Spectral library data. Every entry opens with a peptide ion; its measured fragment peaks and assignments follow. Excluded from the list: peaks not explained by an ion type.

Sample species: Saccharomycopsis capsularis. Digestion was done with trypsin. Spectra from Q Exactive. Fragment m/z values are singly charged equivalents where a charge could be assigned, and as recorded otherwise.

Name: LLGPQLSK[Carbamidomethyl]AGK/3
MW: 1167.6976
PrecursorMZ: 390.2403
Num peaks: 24
101.071 36 Imm-Q
129.102 100 y(1)-H2O
130.086 10 y(1)-NH3
147.112 16 y(1)
186.123 10 y(2)-H2O
199.179 60 a(2)
204.134 8 y(2)
227.174 11 b(2)
275.169 16 y(3)
283.139 12 GPQ internal
339.203 2 PQL internal
344.191 4 SK[Carbamidomethyl]A internal
385.727 3 y(7)-H2O++
396.222 4 LGPQ internal
460.282 8 y(4)
463.256 2 y(9)-NH3++
514.296 2 QLSK[Carbamidomethyl] internal
528.307 3 y(10)++
547.316 38 y(5)
660.400 41 y(6)
771.431 31 y(7)-NH3
788.455 11 y(7)
885.510 26 y(8)
942.532 21 y(9)
Match confidence: good

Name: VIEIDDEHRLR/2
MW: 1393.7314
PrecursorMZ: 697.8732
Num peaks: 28
110.071 3 Imm-H
112.087 2 Imm-R-NH3
157.108 1 y(1)-H2O
175.118 9 y(1)
185.164 21 a(2)
213.159 8 b(2)
215.138 3 IE-CO internal
243.133 2 IE internal
288.203 3 y(2)
342.200 5 b(3)
347.199 2 y(5)-NH3++
404.708 1 y(6)-NH3++
462.217 1 y(7)-NH3++
470.734 2 y(7)++
581.364 7 y(4)
582.787 1 y(9)-H2O++
583.283 2 y(9)-NH3++
710.404 17 y(5)
808.415 1 y(6)-NH3
825.430 22 y(6)
923.420 2 y(7)-NH3
1036.518 2 y(8)-NH3
1053.537 7 y(8)
1164.558 1 y(9)-H2O
1165.547 4 y(9)-NH3
1182.585 4 y(9)
1295.673 5 y(10)
1394.730 100 p
Match confidence: firm